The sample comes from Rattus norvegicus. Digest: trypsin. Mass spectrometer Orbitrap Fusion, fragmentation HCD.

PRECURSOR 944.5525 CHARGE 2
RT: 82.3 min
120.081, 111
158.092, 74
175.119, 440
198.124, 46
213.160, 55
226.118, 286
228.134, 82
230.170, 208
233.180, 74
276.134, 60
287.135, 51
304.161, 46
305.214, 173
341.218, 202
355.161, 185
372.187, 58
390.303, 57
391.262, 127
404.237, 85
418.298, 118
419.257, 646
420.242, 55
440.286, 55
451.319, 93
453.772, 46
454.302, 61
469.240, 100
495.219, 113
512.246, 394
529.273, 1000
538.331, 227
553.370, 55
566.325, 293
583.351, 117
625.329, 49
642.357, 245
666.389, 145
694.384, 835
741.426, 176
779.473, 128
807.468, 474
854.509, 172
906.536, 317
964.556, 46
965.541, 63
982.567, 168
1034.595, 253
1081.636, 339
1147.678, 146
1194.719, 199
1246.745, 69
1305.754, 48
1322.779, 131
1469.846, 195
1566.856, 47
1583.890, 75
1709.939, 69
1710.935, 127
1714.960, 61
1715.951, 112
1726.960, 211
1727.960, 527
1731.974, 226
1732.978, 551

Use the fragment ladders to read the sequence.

Converting the precursor at m/z 944.5525 (2+) to neutral mass gives 1887.090 Da.

We read the y series from the C-terminus, starting from water plus a proton (19.018):
y1 175.119: +156.101 = R
y2 304.161: +129.042 = E
y4 529.273: +225.112 = a mass that would fit P + Q
y5 642.357: +113.084 = L/I
y6 741.426: +99.069 = V
y7 854.509: +113.083 = L/I
y8 982.567: +128.058 = Q
y9 1081.636: +99.069 = V
y10 1194.719: +113.083 = L/I
y11 1322.779: +128.060 = Q
y12 1469.846: +147.067 = F
How far from the last y ion to MH+? 418.25 = N with the terminal +304.21

b ladder (N-terminus first), start = proton (1.007):
b1 419.257: +418.250 = N with the terminal +304.21
b2 566.325: +147.068 = F
b3 694.384: +128.059 = Q
b4 807.468: +113.084 = L/I
b5 906.536: +99.068 = V
b6 1034.595: +128.059 = Q
b7 1147.678: +113.083 = L/I
b8 1246.745: +99.067 = V

So far the sequence reads [+304.2071]-NFQLVQLVL{225.112}ER, with masses in place of the unread parts. I and L are not distinguished.

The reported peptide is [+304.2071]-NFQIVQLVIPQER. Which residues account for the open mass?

Gap 225.112 -> PQ (225.111)
Whole peptide: calculated 1887.090 Da, measured 1887.090.

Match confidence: 0.99
Explained peaks:
- 120.081: immonium F
- 158.092: y1-NH3
- 175.119: y1
- 198.124: internal PQ-CO
- 213.160: internal IV
- 226.118: internal PQ
- 228.134: internal VQ
- 276.134: internal FQ
- 287.135: y2-NH3
- 304.161: y2
- 305.214: tag ion
- 341.218: internal QIV
- 355.161: internal PQE
- 391.262: a1
- 419.257: b1
- 440.286: internal VQLV
- 454.302: internal IVQL
- 512.246: y4-NH3
- 529.273: y4
- 538.331: a2
- 566.325: b2
- 625.329: y5-NH3
- 642.357: y5
- 666.389: a3
- 694.384: b3
- 741.426: y6
- 779.473: a4
- 807.468: b4
- 854.509: y7
- 906.536: b5
- 964.556: y8-H2O
- 965.541: y8-NH3
- 982.567: y8
- 1034.595: b6
- 1081.636: y9
- 1147.678: b7
- 1194.719: y10
- 1246.745: b8
- 1305.754: y11-NH3
- 1322.779: y11
- 1469.846: y12